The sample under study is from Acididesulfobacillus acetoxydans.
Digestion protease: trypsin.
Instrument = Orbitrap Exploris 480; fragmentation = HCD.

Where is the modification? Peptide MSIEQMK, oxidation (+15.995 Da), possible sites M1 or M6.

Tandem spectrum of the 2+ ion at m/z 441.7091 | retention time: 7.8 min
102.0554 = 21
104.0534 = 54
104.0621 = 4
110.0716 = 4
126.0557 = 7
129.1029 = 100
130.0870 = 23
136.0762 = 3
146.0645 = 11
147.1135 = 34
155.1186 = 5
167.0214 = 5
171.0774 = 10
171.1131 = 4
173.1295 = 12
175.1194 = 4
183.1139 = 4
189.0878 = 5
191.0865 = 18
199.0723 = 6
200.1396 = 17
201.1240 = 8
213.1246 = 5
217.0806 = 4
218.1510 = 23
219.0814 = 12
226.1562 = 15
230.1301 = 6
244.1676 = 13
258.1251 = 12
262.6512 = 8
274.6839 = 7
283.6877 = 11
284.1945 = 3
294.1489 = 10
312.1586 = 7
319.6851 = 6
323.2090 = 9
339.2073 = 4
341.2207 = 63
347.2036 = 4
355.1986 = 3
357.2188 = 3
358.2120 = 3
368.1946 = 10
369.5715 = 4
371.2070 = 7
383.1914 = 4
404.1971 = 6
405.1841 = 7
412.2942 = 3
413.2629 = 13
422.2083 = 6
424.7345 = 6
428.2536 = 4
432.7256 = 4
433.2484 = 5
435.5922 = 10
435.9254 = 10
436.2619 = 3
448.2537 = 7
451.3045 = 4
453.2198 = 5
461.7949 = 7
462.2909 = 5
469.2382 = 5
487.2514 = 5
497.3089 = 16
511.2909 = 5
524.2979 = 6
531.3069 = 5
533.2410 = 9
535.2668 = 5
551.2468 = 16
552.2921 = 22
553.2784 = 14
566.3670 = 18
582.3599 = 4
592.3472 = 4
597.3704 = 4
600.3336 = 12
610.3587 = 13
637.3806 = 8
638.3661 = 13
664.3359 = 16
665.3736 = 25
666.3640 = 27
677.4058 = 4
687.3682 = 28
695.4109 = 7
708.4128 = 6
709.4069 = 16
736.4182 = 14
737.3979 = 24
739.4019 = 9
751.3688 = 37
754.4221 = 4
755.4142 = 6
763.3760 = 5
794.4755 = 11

It is M6, and not M1, that fits y4 at 551.2468, y5 at 664.3359 and y6 at 751.3688. The site is M6, and the peptide is written MSIEQM[Oxidation]K.

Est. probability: 99%
Peak identities:
mz,ion
129.1029,y1-H2O
104.0534,immonium M
751.3688,y6
147.1135,y1
687.3682,y6-CH4SO
130.0870,y1-NH3
102.0554,immonium E
191.0865,a2
664.3359,y5
551.2468,y4
600.3336,y5-CH4SO
219.0814,b2
294.1489,y2
533.2410,y4-H2O
405.1841,y3-NH3
422.2083,y3
404.1971,y3-H2O
487.2514,y4-CH4SO
358.2120,y3-CH4SO
Likely co-fragmented peptide: ESIAKVEPKPPK (3+, m/z 441.60): b2 217.0806, y2 244.1676, y3 341.2207, y5 566.3670, y6 695.4109, y7 794.4755